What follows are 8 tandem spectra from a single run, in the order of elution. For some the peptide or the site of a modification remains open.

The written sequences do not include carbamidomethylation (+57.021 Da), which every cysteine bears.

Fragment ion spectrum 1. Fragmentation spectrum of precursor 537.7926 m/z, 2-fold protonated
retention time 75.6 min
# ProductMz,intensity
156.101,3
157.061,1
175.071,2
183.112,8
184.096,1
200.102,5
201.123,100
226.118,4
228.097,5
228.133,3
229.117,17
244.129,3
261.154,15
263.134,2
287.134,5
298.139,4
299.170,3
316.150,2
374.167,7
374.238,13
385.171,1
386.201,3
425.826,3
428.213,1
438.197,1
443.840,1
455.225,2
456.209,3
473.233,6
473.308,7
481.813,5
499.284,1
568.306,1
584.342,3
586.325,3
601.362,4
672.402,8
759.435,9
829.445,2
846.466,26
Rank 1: DLSSAQVLNK
Est. probability: 0.99
Lower-ranked matches: none close
Explained peaks:
mz,ion
157.06,SS-H2O internal
175.07,SS internal
200.10,AQ internal
201.12,a2
228.13,QV internal
229.12,b2
244.13,y2-NH3
261.15,y2
287.13,SAQ internal
298.14,b3-H2O
299.17,AQV internal
316.15,b3
374.17,SSAQ internal
374.24,y3
385.17,b4-H2O
386.20,SAQV internal
456.21,b5-H2O
473.31,y4
584.34,y5-NH3
601.36,y5
672.40,y6
759.44,y7
829.45,y8-NH3
846.47,y8

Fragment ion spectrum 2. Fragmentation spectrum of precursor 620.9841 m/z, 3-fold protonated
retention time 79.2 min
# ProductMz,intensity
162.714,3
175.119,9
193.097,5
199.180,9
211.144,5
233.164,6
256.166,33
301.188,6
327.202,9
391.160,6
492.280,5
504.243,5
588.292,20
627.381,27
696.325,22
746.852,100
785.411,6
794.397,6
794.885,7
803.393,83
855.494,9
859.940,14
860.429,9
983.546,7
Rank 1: AAILTSEGERDSAINSAR
Est. probability: 0.90
Lower-ranked matches: none close
Explained peaks:
mz,ion
175.12,y1
256.17,b3
588.29,y11(2+)
696.33,y13(2+)
746.85,y14(2+)
794.89,y15-NH3(2+)
803.39,y15(2+)
859.94,y16(2+)

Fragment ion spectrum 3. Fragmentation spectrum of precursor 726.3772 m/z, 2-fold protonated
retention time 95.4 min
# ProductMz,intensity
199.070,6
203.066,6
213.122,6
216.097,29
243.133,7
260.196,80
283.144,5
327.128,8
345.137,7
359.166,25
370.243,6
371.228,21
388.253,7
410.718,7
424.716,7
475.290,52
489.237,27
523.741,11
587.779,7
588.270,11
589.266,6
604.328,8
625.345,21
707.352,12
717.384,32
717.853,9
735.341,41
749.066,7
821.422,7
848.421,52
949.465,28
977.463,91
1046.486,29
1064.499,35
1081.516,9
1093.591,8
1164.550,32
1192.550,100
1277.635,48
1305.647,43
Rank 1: SDRQTFLESQLK
Est. probability: 0.99
Lower-ranked matches: none close
Explained peaks:
mz,ion
203.07,b2
216.10,SQ internal
243.13,LE internal
260.20,y2
327.13,ESQ-H2O internal
345.14,ESQ internal
359.17,b3
370.24,y3-H2O
371.23,y3-NH3
388.25,y3
424.72,b7(2+)
475.29,y4
489.24,b8(2+)
523.74,b9-H2O(2+)
587.78,b10-H2O(2+)
588.27,b5
604.33,y5
625.35,y10(2+)
717.38,parent-H2O(2+)
717.85,parent-NH3(2+)
735.34,b6
848.42,b7
949.47,a8
977.46,b8
1046.49,b9-H2O
1064.50,b9
1093.59,y9
1192.55,b10
1305.65,b11

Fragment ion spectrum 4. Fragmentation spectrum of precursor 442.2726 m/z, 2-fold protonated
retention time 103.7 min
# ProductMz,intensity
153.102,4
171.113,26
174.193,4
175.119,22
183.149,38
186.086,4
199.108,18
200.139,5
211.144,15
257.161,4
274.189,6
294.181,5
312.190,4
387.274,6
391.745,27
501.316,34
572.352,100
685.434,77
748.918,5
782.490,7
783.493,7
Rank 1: TPLANLVR
Est. probability: 0.50
Lower-ranked matches: TPIANLVR (0.50)
Explained peaks under the best match:
mz,ion
171.11,a2
175.12,y1
183.15,PL-CO internal
186.09,AN internal
199.11,b2
211.14,PL internal
257.16,y2-NH3
274.19,y2
294.18,b3-H2O
312.19,b3
387.27,y3
391.75,y7(2+)
501.32,y4
572.35,y5
685.43,y6
782.49,y7

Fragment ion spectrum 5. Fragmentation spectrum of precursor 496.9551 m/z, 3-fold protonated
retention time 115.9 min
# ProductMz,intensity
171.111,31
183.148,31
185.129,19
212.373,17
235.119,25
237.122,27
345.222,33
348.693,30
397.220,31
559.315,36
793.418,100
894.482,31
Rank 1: TPILAVTPHVDVAR
Est. probability: 0.90
Lower-ranked matches: none close
Explained peaks:
mz,ion
171.11,a2
185.13,LA internal
235.12,PH internal
345.22,y3
348.69,y6(2+)
397.22,y7(2+)
559.32,y5
793.42,y7
894.48,y8

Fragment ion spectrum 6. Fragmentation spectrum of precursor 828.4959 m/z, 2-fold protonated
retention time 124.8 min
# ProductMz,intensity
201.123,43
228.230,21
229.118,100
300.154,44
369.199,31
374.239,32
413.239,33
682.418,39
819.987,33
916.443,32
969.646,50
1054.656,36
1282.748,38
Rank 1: VEAIIRPFKLDQVK
Est. probability: 0.90
Lower-ranked matches: none close
Explained peaks:
mz,ion
201.12,a2
229.12,b2
300.15,b3
374.24,y3
413.24,b4
682.42,b6
819.99,parent-NH3(2+)
1282.75,b11

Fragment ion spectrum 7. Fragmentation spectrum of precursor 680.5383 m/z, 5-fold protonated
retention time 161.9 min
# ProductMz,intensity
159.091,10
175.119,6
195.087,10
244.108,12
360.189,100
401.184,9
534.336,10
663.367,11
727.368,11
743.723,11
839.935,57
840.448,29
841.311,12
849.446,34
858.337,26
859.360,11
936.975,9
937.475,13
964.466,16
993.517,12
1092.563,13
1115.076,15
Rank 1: VGPM(ox)NNGDGLAQGWLGHPVFKDKDGEELFVR
Est. probability: 0.90
Lower-ranked matches: none close
Explained peaks:
mz,ion
159.09,immonium W
175.12,y1
195.09,GH internal
244.11,GW internal
401.18,b4
534.34,y4
743.72,y19(3+)
839.94,y14(2+)
841.31,b9-NH3
849.45,y7
858.34,b9
936.98,y16(2+)
937.48,y16(2+) M+1
964.47,y8
993.52,y17(2+)
1092.56,y9
1115.08,y19(2+)

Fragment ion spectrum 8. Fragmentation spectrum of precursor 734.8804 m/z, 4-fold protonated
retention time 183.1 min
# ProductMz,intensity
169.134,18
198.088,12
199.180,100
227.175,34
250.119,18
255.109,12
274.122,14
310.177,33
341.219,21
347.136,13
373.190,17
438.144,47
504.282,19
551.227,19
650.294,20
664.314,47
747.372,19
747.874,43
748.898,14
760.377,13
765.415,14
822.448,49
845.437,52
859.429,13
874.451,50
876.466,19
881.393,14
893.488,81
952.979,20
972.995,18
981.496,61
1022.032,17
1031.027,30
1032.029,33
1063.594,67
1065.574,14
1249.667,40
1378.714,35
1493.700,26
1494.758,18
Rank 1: LINYCLVVGGTGPVDEWGIAGAREVYK
Est. probability: 0.99
Lower-ranked matches: none close
Explained peaks:
mz,ion
199.18,a2
227.18,b2
274.12,CL internal
310.18,y2
341.22,b3
373.19,CLV internal
438.14,NYC internal
504.28,b4
551.23,INYC internal
664.31,b5
747.37,y13(2+)
760.38,b6-NH3
822.45,y7
845.44,y15(2+)
859.43,b7-NH3
876.47,b7
893.49,y8
952.98,y18(2+)
981.50,y19(2+)
1022.03,y20-H2O(2+)
1031.03,y20(2+)
1063.59,y10
1249.67,y11
1378.71,y12

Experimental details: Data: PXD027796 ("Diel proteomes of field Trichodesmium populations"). Hand-picked colonies rinsed in filtered seawater, collected on 0.2 µm filters and flash frozen; SDS protein extraction, tube-gel trypsin digestion; 4 h C18 nanoLC gradient on a Q Exactive HF, MS1 m/z 380-1280, data-dependent acquisition. Sample details: organism: Trichodesmium; material: colonies of mixed morphology; setting: open ocean surface, subtropical Atlantic; extract: SDS protein extract, tryptic digest. Proteolytic enzyme: trypsin. For these measurements the instrument was Q Exactive HF.